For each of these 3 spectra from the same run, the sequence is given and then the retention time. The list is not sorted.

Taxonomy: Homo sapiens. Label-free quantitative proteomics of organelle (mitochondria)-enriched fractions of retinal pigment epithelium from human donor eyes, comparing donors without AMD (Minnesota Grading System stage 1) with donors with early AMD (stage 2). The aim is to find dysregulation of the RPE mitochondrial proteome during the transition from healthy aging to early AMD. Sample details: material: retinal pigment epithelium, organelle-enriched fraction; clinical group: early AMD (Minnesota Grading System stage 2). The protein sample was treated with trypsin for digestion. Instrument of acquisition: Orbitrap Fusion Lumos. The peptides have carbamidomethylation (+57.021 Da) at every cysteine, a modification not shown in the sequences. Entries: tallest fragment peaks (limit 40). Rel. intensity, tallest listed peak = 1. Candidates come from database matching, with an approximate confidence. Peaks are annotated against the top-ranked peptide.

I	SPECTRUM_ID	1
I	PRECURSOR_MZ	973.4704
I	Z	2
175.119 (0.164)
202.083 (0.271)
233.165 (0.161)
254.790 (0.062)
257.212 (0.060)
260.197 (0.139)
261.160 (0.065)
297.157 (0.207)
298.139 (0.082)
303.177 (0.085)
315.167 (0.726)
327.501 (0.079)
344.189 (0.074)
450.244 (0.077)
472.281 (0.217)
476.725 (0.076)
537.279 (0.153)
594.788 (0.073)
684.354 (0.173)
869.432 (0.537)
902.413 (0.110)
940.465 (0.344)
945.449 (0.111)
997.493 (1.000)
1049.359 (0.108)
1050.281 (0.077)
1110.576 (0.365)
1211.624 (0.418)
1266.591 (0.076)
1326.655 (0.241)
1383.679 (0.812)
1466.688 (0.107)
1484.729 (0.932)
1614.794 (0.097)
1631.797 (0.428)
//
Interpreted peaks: 175.119 (y_1); 202.083 (b_2); 233.165 (int(LF-28)); 261.160 (int(LF)); 297.157 (b_3-18); 298.139 (b_3-17); 303.177 (y_2); 315.167 (b_3); 450.244 (y_3); 537.279 (y_4); 684.354 (y_5); 869.432 (y_7); 940.465 (y_8); 997.493 (y_9); 1110.576 (y_10); 1211.624 (y_11); 1326.655 (y_12); 1383.679 (y_13); 1466.688 (y_14-18); 1484.729 (y_14); 1614.794 (y_15-17); 1631.797 (y_15)
Peptide matches:
1. NSLFTGDTLGAGQFSFQR 0.99
RT (min): 109.2

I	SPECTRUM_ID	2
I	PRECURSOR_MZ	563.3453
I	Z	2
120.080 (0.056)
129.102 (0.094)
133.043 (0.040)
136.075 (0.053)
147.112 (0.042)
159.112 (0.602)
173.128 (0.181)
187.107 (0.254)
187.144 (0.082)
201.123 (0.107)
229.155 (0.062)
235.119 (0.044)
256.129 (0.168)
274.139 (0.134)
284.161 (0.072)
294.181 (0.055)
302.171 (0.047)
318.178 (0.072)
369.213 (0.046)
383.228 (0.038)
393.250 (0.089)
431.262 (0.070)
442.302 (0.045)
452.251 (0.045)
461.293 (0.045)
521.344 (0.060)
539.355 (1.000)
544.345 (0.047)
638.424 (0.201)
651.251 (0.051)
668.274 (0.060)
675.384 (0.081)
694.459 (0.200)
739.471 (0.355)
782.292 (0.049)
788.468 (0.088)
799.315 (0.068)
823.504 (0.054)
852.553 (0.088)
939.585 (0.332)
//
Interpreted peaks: 129.102 (y_1-18); 147.112 (y_1); 159.112 (a_2); 173.128 (int(SL-28)); 187.107 (b_2); 201.123 (int(SL)); 229.155 (y_2-17); 256.129 (b_3-18); 274.139 (b_3); 284.161 (int(SLT-18)); 294.181 (int(VPP)); 302.171 (int(SLT)); 369.213 (b_4-18); 393.250 (int(VPPV)); 442.302 (y_4); 461.293 (y_9-18^2+); 539.355 (y_5); 638.424 (y_6); 739.471 (y_7); 852.553 (y_8); 939.585 (y_9)
Peptide matches:
1. SVSLTVPPVVK 0.99
RT (min): 75.0

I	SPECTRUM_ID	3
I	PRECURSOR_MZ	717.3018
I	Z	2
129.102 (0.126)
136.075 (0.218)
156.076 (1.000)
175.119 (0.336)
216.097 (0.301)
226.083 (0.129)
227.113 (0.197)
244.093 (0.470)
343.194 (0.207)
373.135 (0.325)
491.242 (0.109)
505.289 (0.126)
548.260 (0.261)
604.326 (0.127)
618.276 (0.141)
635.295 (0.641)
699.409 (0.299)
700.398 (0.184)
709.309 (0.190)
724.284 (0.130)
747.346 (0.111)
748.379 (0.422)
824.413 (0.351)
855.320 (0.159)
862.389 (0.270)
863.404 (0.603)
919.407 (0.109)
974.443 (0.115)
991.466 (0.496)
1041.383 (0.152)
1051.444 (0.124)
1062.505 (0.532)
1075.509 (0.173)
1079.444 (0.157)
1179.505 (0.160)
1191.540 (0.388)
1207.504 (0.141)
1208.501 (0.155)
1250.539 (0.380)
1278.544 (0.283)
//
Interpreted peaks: 136.075 (Imm-Y); 156.076 (y_1); 227.113 (y_2); 343.194 (b_2); 747.346 (b_6); 862.389 (b_7); 919.407 (b_8); 1051.444 (a_9); 1079.444 (b_9); 1179.505 (a_10); 1207.504 (b_10); 1208.501 (b_10 13C); 1250.539 (a_11); 1278.544 (b_11)
Peptide matches:
1. RWPYGSDGCQAH 0.99
RT (min): 27.4